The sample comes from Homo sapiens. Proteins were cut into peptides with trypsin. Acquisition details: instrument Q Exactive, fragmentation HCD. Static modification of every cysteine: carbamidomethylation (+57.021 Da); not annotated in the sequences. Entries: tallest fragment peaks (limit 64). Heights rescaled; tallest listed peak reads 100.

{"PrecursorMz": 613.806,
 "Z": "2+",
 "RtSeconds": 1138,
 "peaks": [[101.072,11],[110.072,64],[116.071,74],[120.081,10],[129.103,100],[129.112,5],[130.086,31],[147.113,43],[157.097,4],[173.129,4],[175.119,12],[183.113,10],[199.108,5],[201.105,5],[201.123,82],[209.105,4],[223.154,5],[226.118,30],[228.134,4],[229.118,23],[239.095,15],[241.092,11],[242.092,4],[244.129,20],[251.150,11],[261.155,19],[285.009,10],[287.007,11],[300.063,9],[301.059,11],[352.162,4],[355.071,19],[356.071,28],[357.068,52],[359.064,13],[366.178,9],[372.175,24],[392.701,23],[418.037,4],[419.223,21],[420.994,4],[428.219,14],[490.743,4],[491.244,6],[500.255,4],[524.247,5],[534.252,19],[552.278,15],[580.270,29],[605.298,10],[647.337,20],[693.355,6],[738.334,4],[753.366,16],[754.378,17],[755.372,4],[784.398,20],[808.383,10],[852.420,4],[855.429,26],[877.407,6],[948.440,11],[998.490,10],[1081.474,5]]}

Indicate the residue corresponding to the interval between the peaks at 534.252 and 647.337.
Observed difference: 113.085. Matching residue: leucine or isoleucine (L/I). Residue mass: 113.084.

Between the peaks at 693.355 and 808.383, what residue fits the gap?
The step is 115.028; aspartate (D) has residue mass 115.027 and matches it.

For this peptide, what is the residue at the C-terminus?
Lysine, symbol K.

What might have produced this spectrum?
- DLE(me)AHIDSANK [fairly confident, 90%]

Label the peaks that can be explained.
147.113 y1, 261.155 y2, 419.223 y4, 534.252 y5, 647.337 y6, 784.398 y7, 392.701 y7(2+), 855.429 y8, 428.219 y8(2+), 998.490 y9, 229.118 b2, 372.175 b3, 580.270 b5, 693.355 b6, 808.383 b7, 129.103 y1-H2O, 130.086 y1-NH3, 244.129 y2-NH3, 490.743 y9-H2O(2+), 877.407 b8-H2O, 948.440 b9-H2O, 201.123 a2, 552.278 a5, 223.154 int HI-CO, 251.150 int HI, 352.162 int E(me)AH, 366.178 int HID, 110.072 imm(H)

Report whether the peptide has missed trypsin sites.
Zero.

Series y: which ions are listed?
y1, y2, y4, y5, y6, y7, y8 and y9.